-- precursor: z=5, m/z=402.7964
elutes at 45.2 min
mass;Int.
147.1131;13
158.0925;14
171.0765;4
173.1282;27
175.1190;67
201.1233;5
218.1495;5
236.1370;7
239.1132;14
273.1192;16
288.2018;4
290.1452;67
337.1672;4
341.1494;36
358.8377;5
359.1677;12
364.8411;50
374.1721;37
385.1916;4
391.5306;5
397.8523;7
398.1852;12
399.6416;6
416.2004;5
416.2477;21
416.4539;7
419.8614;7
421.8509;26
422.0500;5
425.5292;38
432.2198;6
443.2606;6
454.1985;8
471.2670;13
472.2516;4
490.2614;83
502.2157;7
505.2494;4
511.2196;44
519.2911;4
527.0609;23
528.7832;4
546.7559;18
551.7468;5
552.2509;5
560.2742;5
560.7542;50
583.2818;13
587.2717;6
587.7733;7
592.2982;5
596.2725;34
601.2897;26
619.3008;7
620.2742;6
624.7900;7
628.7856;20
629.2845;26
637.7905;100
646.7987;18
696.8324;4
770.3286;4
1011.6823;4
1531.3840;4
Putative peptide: HTQEHHHNVATVESLDR - 99%
Formula: C83H128N30O29 | Calculated monoisotopic mass: 2008.9463 Da | Precursor error: -0.4 ppm | Share of listed intensity explained: 63% | Cleavages seen: 11 of 16 | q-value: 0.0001 | Protein: UspA domain-containing protein (NEMVEDRAFT_v1g246422, A7SNQ4) | Position in protein: 50-66 | Residues the ladder does not order: H1-T2, Q3-H6, S14-L15
Peaks accounted for:
y1: 175.1190
y2: 290.1452
y4: 490.2614
y5: 619.3008
b2: 239.1132
b6: 770.3286
b7^2: 454.1985
b8^2: 511.2196
b8^3: 341.1494
b9^2: 560.7542
b9^3: 374.1721
b10^2: 596.2725
b10^3: 397.8523
b11^2: 646.7987
y1-NH3: 158.0925
y2-NH3: 273.1192
y4-H2O: 472.2516
y5-H2O: 601.2897
b8-H2O^2: 502.2157
b9-H2O^2: 551.7468
b10-H2O^2: 587.2717
b11-H2O^2: 637.7905
TV-CO internal: 173.1282
TV internal: 201.1233
b9-H2O^2 M+1: 552.2509
b10-H2O^2 M+1: 587.7733

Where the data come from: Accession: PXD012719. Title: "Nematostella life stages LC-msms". Sample source (organism): Nematostella vectensis. Protease: trypsin. Instrument: Q Exactive, HCD.